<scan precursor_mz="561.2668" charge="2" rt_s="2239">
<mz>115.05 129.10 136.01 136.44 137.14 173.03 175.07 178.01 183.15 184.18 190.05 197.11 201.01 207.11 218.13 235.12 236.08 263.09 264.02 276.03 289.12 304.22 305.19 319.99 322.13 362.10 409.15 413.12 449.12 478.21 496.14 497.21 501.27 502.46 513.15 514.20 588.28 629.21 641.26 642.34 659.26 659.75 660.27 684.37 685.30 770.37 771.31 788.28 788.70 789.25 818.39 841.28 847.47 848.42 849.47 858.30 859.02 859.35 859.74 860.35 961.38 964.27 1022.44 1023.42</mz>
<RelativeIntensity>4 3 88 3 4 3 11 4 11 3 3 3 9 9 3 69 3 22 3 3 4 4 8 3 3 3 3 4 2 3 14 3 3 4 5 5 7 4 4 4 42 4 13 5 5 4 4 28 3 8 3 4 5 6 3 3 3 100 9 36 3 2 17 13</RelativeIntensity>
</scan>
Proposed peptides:
#1 VYAEYSSFR, very high
Error: +0.1 ppm | Share of listed intensity explained: 67% | Bonds covered: 8 of 8 | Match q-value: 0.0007 | Precursor neutral mass: 1120.519 Da
Identified fragments: y1 = 175.07, y2 = 322.13, y3 = 409.15, y4 = 496.14, y5 = 659.26, y6 = 788.28, y7 = 859.35, y8 = 1022.44, b2 = 263.09, y2-H2O = 304.22, y2-NH3 = 305.19, y4-H2O = 478.21, y5-H2O = 641.26, y5-NH3 = 642.34, y6-H2O = 770.37, y6-NH3 = 771.31, y7-H2O = 841.28, a2 = 235.12, a6 = 685.30, imm(Y) = 136.01, y4 13C = 497.21, y8 13C = 1023.42

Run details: Protein cleavage by trypsin. The peptide ions were fragmented by HCD. The fragment scans are low resolution (about ±0.5 m/z).